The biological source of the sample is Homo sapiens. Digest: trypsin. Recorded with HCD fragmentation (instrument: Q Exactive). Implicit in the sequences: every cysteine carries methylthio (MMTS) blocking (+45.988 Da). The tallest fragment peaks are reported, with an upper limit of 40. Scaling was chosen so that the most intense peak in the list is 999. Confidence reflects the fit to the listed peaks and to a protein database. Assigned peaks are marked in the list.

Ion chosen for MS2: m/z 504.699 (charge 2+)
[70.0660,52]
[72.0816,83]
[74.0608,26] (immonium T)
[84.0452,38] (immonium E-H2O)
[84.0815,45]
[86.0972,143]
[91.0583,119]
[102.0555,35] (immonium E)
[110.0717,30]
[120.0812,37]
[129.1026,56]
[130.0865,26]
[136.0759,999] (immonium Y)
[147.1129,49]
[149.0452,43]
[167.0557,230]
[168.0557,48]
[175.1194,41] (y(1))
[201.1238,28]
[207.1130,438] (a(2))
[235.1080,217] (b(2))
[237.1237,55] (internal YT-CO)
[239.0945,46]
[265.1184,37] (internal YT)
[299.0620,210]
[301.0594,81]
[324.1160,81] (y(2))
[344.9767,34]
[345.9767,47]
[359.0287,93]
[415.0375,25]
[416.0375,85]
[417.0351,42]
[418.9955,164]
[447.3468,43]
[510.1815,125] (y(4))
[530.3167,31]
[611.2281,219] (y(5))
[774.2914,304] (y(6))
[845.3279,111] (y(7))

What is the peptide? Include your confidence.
{"YAYTGECR": 0.99}

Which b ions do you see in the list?
b2.

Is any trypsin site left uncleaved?
There are none.

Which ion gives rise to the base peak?
mz=136.0759; ion=immonium Y; description=the immonium ion of tyrosine